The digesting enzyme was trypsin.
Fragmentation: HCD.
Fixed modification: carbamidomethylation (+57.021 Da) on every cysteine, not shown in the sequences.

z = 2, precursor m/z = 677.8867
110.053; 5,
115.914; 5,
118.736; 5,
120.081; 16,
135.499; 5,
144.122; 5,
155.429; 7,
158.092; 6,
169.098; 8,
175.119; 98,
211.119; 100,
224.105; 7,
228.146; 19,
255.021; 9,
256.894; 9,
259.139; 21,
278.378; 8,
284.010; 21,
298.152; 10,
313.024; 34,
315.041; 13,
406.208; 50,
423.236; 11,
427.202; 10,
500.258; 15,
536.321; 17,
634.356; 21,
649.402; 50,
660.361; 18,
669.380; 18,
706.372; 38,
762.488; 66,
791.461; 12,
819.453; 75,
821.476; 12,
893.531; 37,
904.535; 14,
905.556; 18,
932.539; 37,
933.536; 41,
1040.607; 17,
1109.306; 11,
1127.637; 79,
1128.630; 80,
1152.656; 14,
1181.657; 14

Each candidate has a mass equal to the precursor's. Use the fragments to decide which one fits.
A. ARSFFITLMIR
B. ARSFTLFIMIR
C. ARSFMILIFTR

C
Matches among the b and y ions: 5 for A, 5 for B and 12 for C.

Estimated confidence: almost certain
Peak annotations:
- 120.081: imm. F
- 158.092: y1-NH3
- 175.119: y1
- 211.119: b2-NH3
- 228.146: b2
- 259.139: y2-NH3
- 298.152: b3-NH3
- 406.208: y3-NH3
- 423.236: y3
- 536.321: y4
- 649.402: y5
- 669.380: p-NH3^2
- 706.372: b6
- 762.488: y6
- 791.461: a7
- 819.453: b7
- 893.531: y7
- 932.539: b8
- 933.536: b8 iso1
- 1040.607: y8
- 1127.637: y9